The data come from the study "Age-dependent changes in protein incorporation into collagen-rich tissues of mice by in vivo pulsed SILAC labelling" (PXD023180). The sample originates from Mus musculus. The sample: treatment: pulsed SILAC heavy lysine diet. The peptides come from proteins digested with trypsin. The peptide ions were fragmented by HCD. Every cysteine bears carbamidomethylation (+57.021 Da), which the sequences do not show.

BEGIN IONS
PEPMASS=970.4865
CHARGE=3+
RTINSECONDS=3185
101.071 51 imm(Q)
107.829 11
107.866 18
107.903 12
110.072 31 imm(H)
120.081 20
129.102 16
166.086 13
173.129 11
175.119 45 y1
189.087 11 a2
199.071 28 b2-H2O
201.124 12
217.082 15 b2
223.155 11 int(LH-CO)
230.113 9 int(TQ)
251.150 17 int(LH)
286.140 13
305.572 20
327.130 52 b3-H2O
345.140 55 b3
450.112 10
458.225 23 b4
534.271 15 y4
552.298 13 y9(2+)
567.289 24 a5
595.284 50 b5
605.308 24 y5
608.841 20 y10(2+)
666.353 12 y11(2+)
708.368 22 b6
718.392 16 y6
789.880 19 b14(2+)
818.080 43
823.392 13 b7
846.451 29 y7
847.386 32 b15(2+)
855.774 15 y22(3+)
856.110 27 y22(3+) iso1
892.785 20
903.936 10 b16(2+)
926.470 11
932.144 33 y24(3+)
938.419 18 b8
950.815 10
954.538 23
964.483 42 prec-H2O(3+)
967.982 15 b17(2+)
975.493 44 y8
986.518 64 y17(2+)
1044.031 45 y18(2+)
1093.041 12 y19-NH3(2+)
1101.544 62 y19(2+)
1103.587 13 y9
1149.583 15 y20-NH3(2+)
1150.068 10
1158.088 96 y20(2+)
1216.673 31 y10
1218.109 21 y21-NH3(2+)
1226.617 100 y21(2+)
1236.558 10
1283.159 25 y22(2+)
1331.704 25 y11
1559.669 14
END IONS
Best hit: DTQLHLDDALRGQDDLKEQLAMVER
Estimated confidence: near certain, 99%
Formula: C121H201N37O44S; Calculated monoisotopic mass: 2908.4349 Da; Mass error: +1.0 ppm; Bond coverage: 17 of 24; Protein's organism: Mus musculus